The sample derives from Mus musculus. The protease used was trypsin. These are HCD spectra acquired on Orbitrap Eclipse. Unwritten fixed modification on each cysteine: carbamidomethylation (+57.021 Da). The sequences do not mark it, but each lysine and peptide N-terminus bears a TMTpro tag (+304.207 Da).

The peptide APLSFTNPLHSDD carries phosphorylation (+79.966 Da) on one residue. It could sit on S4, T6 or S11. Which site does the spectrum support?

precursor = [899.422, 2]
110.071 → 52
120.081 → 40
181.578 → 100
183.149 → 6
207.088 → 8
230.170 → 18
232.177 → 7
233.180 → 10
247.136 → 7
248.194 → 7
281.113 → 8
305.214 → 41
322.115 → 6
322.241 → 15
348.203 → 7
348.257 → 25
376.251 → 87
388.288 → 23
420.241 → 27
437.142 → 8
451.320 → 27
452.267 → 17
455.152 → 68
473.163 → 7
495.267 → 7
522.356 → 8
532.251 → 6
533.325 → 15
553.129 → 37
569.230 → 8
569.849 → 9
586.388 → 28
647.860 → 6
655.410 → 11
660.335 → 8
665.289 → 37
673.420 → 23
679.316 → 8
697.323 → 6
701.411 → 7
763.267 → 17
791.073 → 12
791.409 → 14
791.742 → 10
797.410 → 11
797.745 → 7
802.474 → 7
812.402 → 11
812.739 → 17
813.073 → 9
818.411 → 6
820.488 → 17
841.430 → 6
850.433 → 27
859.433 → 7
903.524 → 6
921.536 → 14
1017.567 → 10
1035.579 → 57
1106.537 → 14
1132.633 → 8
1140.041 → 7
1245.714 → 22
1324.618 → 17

Take y4 at 553.129, b7 at 1035.579 and b9 at 1245.714: this evidence fits S11 and not T6. For y4 at 553.129, b4 at 673.420 and b7 at 1035.579, S11 gives a match and placement on S4 gives none. The site is S11: APLSFTNPLHS[+79.9663]DD.

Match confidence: 99%
What each peak is: b1 (376.251); y4-H3PO4 (455.152); b7 (1035.579); H immonium (110.071); whole tag (305.214); F immonium (120.081); y6-H3PO4 (665.289); y4 (553.129); b3 (586.388); parent-H3PO4 2+ (850.433); a1 (348.257); b4 (673.420); b9 (1245.714); y12-H3PO4 (1324.618); b5 (820.488); y6 (763.267); b6 (921.536); b4-H2O (655.410); b7-H2O (1017.567); int PLSFTN (660.335); b8 (1132.633); int PLH (348.203); b5-H2O (802.474); b6-H2O (903.524)